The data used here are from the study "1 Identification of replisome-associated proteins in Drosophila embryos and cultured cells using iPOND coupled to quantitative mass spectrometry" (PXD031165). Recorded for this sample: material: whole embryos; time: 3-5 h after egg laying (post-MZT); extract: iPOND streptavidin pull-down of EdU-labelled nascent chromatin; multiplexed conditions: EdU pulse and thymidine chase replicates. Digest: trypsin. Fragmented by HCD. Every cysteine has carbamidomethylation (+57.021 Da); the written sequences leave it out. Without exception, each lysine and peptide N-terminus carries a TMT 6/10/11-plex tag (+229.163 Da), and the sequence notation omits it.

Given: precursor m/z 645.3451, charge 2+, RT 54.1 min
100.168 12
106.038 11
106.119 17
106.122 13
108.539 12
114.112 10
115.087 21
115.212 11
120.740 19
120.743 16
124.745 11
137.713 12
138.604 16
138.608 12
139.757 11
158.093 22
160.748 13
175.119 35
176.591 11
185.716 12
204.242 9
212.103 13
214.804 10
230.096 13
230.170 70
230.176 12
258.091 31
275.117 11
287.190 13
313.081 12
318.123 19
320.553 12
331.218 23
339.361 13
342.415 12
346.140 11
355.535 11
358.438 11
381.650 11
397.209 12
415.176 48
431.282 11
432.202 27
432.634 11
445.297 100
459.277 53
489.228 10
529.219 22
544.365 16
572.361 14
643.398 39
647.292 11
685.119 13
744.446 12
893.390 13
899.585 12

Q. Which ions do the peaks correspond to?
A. y1 +R = 175.12, y3 +PC = 432.20, y5 +TN = 647.29, b1 +T = 331.22, b2 +Q = 459.28, b3 +L = 572.36, b4 +A = 643.40, b5 +T = 744.45, y1-17 = 158.09, y2-17 = 318.12, y3-17 = 415.18, y4-17 = 529.22, a2 = 431.28, a3 = 544.37, whole tag = 230.17

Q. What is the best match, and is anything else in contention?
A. TQLATNPCR
Posterior probability: 0.99

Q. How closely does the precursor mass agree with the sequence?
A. The error is -0.3 ppm relative to the theoretical m/z of 645.3453.

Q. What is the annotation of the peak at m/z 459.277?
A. The peak at m/z 459.277 is b2: the first 2 residues (TQ), charge 1+.

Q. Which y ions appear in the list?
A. y1, y3 and y5.